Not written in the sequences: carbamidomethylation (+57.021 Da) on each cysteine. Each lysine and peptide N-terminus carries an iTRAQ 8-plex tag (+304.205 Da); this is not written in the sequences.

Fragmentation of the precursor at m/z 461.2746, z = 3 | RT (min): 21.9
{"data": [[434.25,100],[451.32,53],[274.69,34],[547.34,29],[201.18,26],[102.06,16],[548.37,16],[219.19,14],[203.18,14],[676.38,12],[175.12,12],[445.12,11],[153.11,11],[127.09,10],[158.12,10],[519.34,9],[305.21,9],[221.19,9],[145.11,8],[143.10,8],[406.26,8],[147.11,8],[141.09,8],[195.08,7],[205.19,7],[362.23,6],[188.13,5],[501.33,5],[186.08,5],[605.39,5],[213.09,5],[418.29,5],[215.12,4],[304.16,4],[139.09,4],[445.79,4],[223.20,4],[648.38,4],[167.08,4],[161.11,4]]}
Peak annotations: 102.06 imm. E; 274.69 y2^2; 305.21 whole tag; 406.26 a1; 434.25 b1; 451.32 y1; 519.34 a2; 547.34 b2; 548.37 y2; 605.39 y3; 648.38 a3; 676.38 b3
Top candidate: ELETGPK, probability 0.99
PTMs: only the fixed ones | Theoretical neutral mass: 1380.8074 Da | Share of listed intensity explained: 57% | Cleavages seen: 6 of 6

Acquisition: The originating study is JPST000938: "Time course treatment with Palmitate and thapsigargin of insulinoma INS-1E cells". The sample under study is from Rattus rattus. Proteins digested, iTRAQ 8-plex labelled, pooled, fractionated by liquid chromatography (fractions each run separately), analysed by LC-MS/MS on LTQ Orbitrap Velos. Experimental condition: material: INS-1E insulinoma cells; strain: INS-1E. Proteolysis: trypsin. Instrument: LTQ Orbitrap Velos; fragmentation: HCD.